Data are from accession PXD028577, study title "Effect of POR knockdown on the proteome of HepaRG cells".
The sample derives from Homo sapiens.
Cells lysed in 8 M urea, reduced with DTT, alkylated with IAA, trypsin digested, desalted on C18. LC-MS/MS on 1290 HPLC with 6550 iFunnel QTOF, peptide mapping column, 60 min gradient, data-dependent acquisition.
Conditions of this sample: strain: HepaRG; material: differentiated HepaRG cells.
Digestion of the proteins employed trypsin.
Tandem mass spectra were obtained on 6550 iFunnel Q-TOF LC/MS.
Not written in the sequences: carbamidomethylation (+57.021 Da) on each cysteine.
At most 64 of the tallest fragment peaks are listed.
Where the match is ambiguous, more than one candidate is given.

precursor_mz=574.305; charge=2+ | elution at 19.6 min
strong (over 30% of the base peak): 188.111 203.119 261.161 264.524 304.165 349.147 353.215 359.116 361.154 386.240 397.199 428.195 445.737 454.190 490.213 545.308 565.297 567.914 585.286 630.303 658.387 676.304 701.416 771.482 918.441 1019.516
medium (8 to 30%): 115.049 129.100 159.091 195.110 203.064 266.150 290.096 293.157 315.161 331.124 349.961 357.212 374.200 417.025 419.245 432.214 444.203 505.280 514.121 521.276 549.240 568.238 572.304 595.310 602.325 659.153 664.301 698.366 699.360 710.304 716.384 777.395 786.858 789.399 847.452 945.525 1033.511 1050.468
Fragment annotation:
y4 545.308
p-H2O++ 565.297
b4-H2O 359.116
y5 658.387
y6 771.482
b5 490.213
y6++ 386.240
y2 304.165
b6-H2O 585.286
b3 290.096
y8 945.525
b2 203.064
y3 432.214
b7 716.384
b7-H2O 698.366
Best match: SDSSIILQER
ID confidence: 0.90
Mods: none | Molecular formula: C47H82N14O19 | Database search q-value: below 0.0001 | Protein match: Microsomal triglyceride transfer protein large subunit (MTTP, P55157) | Observed mass: 1146.595 Da